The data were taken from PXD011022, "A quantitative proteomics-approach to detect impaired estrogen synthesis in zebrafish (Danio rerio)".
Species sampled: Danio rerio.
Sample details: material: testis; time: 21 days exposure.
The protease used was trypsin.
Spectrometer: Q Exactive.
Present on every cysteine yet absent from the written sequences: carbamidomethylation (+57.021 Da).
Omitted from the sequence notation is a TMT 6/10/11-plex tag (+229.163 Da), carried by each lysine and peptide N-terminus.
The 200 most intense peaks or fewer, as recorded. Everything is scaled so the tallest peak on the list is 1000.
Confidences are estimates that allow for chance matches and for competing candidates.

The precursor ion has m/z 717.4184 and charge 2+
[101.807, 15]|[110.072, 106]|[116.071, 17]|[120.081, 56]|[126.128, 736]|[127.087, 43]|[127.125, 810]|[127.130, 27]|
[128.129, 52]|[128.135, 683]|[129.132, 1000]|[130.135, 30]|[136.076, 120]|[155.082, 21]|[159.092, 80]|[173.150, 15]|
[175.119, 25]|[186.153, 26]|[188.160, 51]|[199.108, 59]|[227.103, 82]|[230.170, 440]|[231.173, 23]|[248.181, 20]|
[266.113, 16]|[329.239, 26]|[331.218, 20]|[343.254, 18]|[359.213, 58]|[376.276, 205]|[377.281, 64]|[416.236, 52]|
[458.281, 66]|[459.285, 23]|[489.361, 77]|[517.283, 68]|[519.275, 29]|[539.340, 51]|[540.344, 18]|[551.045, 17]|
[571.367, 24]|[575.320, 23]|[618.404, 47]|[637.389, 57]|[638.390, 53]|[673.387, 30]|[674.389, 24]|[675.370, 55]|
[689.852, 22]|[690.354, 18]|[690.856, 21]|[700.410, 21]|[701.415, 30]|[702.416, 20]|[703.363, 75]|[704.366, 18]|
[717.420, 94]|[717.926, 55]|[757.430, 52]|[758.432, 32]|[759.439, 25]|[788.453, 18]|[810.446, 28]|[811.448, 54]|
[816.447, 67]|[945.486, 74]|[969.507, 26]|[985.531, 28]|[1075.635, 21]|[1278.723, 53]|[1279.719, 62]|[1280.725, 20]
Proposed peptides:
1. EGTWIELK | 99%
Modified residues: only the fixed ones | Formula: C61[13C]8H110N12[15N]2O18 | Theoretical neutral mass: 1432.8332 Da | Backbone bonds with an ion: 7 of 7 | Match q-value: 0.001 | Species: Danio rerio | Measured neutral mass: 1432.822 Da
Fragment annotation:
| m/z | ion |
|---|---|
| 126.128 | reporter |
| 127.125 | reporter |
| 127.130 | reporter |
| 128.129 | reporter |
| 128.135 | reporter |
| 129.132 | reporter |
| 130.135 | reporter |
| 159.092 | W immonium |
| 230.170 | cleaved tag |
| 231.173 | cleaved tag iso1 |
| 331.218 | a1 |
| 359.213 | b1 |
| 376.276 | y1 |
| 377.281 | y1 iso1 |
| 416.236 | b2 |
| 489.361 | y2 |
| 517.283 | b3 |
| 618.404 | y3 |
| 675.370 | a4 |
| 703.363 | b4 |
| 704.366 | b4 iso1 |
| 717.420 | p^2 |
| 717.926 | p^2 iso1 |
| 788.453 | a5 |
| 816.447 | b5 |
| 945.486 | b6 |
| 1075.635 | y7 |